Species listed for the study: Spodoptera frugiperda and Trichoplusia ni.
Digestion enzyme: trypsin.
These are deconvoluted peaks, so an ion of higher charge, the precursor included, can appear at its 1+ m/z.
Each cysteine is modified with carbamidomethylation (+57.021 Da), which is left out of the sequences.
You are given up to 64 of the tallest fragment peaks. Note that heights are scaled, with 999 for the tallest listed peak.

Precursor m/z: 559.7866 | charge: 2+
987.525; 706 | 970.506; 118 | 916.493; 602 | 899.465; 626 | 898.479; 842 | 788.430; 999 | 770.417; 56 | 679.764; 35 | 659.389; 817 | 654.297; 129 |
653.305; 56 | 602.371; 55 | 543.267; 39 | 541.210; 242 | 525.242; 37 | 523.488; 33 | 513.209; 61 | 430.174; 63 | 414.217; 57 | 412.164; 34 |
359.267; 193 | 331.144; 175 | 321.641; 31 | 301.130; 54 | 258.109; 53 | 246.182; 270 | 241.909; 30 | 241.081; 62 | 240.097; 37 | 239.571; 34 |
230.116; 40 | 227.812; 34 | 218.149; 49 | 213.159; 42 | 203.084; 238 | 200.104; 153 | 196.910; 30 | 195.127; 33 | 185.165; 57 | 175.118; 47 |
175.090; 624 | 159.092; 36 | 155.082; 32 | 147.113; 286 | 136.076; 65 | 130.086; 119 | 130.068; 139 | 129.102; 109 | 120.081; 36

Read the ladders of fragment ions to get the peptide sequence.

Converting the precursor at m/z 559.7866 (2+) to neutral mass gives 1117.559 Da.

y-ion series, C-terminus onward, starting at 19.018 (water plus a proton):
y1 147.113: +128.095 = K
y2 246.182: +99.069 = V
y3 359.267: +113.085 = L/I
y5 602.371: +243.104 = a mass that would fit D + K, or D + Q, or E + N, or G + W
y6 659.389: +57.018 = G
y7 788.430: +129.041 = E
y8 916.493: +128.063 = Q
y9 987.525: +71.032 = A
Last y ion to whole peptide (MH+): 131.04 = M

b ions: N-terminus first, starting mass one proton (1.007):
b2 203.084: +202.077 = a mass that would fit A + M, or D + S, or T + T
b3 331.144: +128.060 = Q

Together the steps give MAQEG[243.104]LVK, with each open stretch written as its mass. L is written for L/I.

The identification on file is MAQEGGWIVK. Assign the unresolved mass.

GW accounts for the 243.104 gap (calc. 243.101).
Its calculated mass is 1117.559 Da, and the precursor gives 1117.559.

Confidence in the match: high
Assignments: 129.102 y1-H2O, 130.086 y1-NH3, 147.113 y1, 159.092 W immonium, 175.090 a2, 185.165 internal IV-CO, 200.104 internal AQ, 203.084 b2, 213.159 internal IV, 230.116 internal QE-CO, 240.097 internal QE-H2O, 246.182 y2, 258.109 internal QE, 301.130 internal GGW, 331.144 b3, 359.267 y3, 414.217 internal GGWI, 430.174 internal EGGW, 602.371 y5, 659.389 y6, 770.417 y7-H2O, 788.430 y7, 898.479 y8-H2O, 899.465 y8-NH3, 916.493 y8, 970.506 y9-NH3, 987.525 y9